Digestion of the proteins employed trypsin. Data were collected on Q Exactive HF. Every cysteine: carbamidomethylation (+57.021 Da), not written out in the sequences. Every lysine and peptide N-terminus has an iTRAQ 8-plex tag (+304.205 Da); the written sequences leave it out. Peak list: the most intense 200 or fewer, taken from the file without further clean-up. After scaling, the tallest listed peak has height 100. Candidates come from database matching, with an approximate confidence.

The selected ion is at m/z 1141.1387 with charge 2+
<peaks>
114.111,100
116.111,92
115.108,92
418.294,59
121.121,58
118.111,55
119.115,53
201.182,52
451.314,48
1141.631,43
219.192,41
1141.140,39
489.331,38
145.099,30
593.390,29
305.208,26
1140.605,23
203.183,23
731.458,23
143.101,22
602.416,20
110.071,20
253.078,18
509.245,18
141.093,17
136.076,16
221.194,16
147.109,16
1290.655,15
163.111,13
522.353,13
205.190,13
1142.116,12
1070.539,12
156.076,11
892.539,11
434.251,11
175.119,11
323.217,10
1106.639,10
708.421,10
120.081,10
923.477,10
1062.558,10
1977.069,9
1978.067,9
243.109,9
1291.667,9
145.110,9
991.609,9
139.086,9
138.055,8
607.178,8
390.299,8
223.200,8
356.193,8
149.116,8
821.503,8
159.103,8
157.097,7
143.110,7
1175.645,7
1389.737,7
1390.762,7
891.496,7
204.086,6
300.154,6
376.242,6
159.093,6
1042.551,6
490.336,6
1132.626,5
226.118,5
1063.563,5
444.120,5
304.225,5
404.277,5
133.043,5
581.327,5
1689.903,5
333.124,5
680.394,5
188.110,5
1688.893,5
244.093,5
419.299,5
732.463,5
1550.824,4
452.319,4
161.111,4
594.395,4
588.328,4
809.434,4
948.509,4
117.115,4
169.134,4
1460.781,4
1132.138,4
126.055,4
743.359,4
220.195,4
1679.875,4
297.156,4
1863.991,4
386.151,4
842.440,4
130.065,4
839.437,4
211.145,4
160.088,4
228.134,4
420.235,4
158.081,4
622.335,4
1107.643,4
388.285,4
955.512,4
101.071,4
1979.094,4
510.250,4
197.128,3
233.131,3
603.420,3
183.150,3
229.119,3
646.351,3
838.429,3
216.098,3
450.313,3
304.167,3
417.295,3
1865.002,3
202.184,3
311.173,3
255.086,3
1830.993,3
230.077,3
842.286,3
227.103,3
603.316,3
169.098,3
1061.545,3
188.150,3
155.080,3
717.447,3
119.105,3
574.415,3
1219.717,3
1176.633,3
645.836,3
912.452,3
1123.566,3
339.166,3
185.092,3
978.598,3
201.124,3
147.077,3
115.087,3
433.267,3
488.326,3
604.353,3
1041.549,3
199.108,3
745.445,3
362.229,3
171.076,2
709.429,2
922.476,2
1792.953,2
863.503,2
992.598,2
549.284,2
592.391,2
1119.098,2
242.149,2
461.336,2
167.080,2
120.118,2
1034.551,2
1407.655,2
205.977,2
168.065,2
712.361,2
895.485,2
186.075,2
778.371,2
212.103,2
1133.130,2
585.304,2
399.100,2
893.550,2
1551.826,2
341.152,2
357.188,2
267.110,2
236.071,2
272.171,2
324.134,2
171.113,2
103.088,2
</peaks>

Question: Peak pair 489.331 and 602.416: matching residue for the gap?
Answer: The difference is 113.085, which corresponds to leucine or isoleucine (L/I), residue mass 113.084.

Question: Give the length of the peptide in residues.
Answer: It has 16 residues.

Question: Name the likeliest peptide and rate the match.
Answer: LALECGNIDVALDAAK, probability 0.99

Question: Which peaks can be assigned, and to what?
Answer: 114.11 tag reporter, 116.11 tag reporter, 115.11 tag reporter, 418.29 b1, 121.12 tag reporter, 118.11 tag reporter, 119.12 tag reporter, 451.31 y1, 1141.14 p++, 489.33 b2, 593.39 y3, 731.46 b4, 602.42 b3, 1290.66 b9, 522.35 y2, 892.54 y6, 1106.64 y8, 708.42 y4, 923.48 y15-H2O++, 1062.56 b7, 1291.67 b9 isotope, 991.61 y7, 390.30 a1, 821.50 y5, 1175.65 b8, 1389.74 b10, 1390.76 y11, 891.50 b5, 300.15 ALD internal, 490.34 b2 isotope, 1132.63 p-NH3++, 1063.56 b7 isotope, 133.04 C(cam) immonium, 1689.90 b13 isotope, 1688.89 b13, 419.30 b1 isotope, 732.46 b4 isotope, 1550.82 y12, 452.32 y1 isotope, 594.40 y3 isotope, 948.51 b6, 117.12 tag reporter, 1460.78 b11, 1132.14 p-H2O++, 1679.88 y13, 1863.99 y15, 1107.64 y8 isotope, 603.42 b3 isotope, 1865.00 y15 isotope, 1830.99 b15, 119.11 tag reporter, 574.42 a3, 1219.72 y9, 709.43 y4 isotope, 1792.95 y14, 461.34 a2, 120.12 tag reporter, 1133.13 p-NH3++ isotope, 893.55 y6 isotope, 1551.83 y12 isotope

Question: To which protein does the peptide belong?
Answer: Coatomer subunit alpha (C7M84_017565, A0A3R7NR42), residues 896 to 911.

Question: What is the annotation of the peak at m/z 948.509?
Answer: For m/z 948.509, the assignment is b6: the first 6 residues (LALECG), charge 1+.